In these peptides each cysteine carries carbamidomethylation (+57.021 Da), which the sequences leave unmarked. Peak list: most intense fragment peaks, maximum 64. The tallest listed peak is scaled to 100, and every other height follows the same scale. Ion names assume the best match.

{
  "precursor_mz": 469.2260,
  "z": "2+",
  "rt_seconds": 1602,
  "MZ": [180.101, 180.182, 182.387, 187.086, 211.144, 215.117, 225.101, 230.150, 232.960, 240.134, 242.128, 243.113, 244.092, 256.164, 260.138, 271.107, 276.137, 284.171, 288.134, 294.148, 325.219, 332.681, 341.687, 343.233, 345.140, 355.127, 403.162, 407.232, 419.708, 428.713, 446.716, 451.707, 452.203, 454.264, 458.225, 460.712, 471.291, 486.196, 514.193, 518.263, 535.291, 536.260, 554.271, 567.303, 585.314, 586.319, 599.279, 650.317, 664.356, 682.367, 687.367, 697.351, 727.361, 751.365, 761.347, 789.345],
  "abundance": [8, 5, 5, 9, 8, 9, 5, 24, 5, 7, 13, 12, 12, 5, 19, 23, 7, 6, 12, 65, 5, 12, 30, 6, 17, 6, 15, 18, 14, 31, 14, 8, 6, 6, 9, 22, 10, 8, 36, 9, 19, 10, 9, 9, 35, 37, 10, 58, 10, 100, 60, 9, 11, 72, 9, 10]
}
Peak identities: 294.148 y2 +M(+15.99)K, 407.232 y3 +I, 535.291 y4 +Q, 650.317 y5 +D, 751.365 y6 +T, 288.134 b2 +WT, 403.162 b3 +D, 230.150 y2-CH4SO, 276.137 y2-H2O, 343.233 y3-CH4SO, 471.291 y4-CH4SO, 518.263 y4-NH3, 586.319 y5-CH4SO, 687.367 y6-CH4SO, 514.193 b4-NH3, 260.138 a2, 460.712 p-NH3²⁺, 345.140 int. TDQ, 458.225 int. TDQI
Possible identities:
- WTDQIM(+15.99)K (99%)
Modifications: oxidation on M6
Precursor mass error: -0.1 ppm
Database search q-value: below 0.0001

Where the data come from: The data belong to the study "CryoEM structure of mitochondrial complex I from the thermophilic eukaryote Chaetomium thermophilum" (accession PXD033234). In terms of species, the sample is from Thermochaetoides thermophila. Conditions of this sample: material: purified mitochondrial complex I. For digestion, trypsin was used. The spectra come from Orbitrap Fusion Lumos, and fragmentation was by HCD.